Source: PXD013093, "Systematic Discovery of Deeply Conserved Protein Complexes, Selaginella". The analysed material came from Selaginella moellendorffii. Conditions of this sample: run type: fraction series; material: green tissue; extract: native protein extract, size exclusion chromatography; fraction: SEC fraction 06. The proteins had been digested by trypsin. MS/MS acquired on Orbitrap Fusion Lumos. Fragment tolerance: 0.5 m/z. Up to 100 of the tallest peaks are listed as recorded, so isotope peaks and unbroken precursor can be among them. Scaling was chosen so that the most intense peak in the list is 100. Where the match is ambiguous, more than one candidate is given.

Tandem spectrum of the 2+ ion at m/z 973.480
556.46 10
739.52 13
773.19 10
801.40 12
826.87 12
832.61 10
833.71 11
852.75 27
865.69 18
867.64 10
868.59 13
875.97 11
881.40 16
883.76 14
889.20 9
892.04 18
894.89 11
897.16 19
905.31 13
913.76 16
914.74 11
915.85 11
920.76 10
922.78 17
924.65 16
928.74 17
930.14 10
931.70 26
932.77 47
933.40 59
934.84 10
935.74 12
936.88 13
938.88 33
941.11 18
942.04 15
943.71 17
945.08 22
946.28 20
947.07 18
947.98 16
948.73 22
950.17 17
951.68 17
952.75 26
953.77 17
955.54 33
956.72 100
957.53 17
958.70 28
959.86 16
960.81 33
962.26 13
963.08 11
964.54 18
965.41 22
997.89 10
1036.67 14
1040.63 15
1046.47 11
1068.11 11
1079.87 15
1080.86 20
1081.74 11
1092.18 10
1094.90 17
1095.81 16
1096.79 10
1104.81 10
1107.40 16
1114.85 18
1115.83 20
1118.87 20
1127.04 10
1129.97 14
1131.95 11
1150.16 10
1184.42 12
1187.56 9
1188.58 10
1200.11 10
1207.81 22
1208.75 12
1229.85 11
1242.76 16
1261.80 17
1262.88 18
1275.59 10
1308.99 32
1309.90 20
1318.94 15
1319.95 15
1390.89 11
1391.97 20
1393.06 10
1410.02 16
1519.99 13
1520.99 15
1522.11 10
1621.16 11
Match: KAQVEEFYVITW[Dioxidation]ESGK - 85%; or anything else - 15%
Bonds covered: 8 of 15
Observed mass: 1944.945 Da
Explained peaks: {"556.46": "b5", "739.52": "y6", "832.61": "b7", "852.75": "y7", "951.68": "y8", "1094.90": "b9", "1114.85": "y9", "1207.81": "b10", "1208.75": "b10 iso1", "1261.80": "y10", "1308.99": "b11", "1309.90": "b11 iso1", "1390.89": "y11", "1519.99": "y12", "1520.99": "y12 iso1"}